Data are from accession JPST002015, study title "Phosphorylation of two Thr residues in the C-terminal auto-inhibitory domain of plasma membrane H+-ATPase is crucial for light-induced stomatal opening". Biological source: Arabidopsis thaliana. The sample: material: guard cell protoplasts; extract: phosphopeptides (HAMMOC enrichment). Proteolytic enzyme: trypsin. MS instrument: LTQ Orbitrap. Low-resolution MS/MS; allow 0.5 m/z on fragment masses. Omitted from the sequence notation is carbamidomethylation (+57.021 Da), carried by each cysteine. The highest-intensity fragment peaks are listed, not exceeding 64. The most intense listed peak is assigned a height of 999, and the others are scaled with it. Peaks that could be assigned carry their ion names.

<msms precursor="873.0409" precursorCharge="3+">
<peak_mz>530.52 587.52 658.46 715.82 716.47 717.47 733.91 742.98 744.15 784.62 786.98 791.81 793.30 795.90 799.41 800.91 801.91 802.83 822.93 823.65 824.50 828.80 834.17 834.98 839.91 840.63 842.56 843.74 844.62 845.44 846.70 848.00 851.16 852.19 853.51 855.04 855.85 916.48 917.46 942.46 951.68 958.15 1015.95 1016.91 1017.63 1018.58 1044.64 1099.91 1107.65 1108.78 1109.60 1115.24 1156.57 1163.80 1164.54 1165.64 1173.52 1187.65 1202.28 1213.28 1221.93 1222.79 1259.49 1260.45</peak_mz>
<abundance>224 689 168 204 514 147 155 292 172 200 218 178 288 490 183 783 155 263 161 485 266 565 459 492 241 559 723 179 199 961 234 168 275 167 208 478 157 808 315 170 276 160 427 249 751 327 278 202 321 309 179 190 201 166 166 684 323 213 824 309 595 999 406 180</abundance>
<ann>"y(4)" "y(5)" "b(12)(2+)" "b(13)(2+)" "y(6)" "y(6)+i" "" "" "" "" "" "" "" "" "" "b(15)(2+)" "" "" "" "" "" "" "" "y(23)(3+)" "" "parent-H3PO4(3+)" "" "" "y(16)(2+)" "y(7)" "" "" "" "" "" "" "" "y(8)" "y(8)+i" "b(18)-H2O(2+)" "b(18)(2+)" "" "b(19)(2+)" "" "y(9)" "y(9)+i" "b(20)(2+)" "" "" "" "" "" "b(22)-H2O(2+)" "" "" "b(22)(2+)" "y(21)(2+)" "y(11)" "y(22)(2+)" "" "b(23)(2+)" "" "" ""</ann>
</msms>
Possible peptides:
* DVGDCS[Phospho]SEGRATDGLTAEEGELIR	55%
* DVGDCSS[Phospho]EGRATDGLTAEEGELIR	35%
* DVGDCSSEGRAT[Phospho]DGLTAEEGELIR	10%
Localization is not certain.
Precursor neutral mass: 2616.101 Da